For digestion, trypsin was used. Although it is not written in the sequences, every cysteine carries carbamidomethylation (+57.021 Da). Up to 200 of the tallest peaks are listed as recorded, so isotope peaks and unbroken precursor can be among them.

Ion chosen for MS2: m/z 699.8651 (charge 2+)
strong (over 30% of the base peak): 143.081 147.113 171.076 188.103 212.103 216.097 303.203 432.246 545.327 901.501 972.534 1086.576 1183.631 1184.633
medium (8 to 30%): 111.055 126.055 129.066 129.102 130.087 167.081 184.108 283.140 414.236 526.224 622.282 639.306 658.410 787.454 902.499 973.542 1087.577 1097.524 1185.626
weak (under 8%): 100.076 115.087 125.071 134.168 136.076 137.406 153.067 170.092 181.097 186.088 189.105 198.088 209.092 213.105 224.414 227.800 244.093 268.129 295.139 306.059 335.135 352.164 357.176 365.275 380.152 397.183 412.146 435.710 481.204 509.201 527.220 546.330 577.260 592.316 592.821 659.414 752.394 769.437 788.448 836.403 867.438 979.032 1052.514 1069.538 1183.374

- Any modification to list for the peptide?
  No modifications to list.

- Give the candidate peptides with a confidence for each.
  NTPNANEIIEGVK, very strong

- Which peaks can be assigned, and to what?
  y1-H2O: 129.102
y1-NH3: 130.087
y1: 147.113
int(PN-CO): 184.108
int(NA): 186.088
a2: 188.103
a2 iso1: 189.105
b2-H2O: 198.088
int(PN): 212.103
int(PN) iso1: 213.105
b2: 216.097
int(NE): 244.093
int(PNA): 283.140
b3-H2O: 295.139
y3: 303.203
int(NEI): 357.176
int(PNAN): 397.183
y4-H2O: 414.236
y4: 432.246
b5-NH3: 481.204
int(PNANE): 526.224
y5: 545.327
y5 iso1: 546.330
y11^2: 592.316
y11^2 iso1: 592.821
int(PNANEI): 639.306
y6: 658.410
y6 iso1: 659.414
y7-H2O: 769.437
y7: 787.454
y8: 901.501
y8 iso1: 902.499
y9: 972.534
y9 iso1: 973.542
y10-NH3: 1069.538
y10: 1086.576
y10 iso1: 1087.577
y11: 1183.631
y11 iso1: 1184.633
y11 iso2: 1185.626

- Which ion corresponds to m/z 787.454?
  m/z 787.454 represents y7, namely the last 7 residues (EIIEGVK), charge 1+.

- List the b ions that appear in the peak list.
  b2.

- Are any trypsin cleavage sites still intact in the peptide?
  No.

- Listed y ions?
  y1, y3, y4, y5, y6, y7, y8, y9, y10 and y11.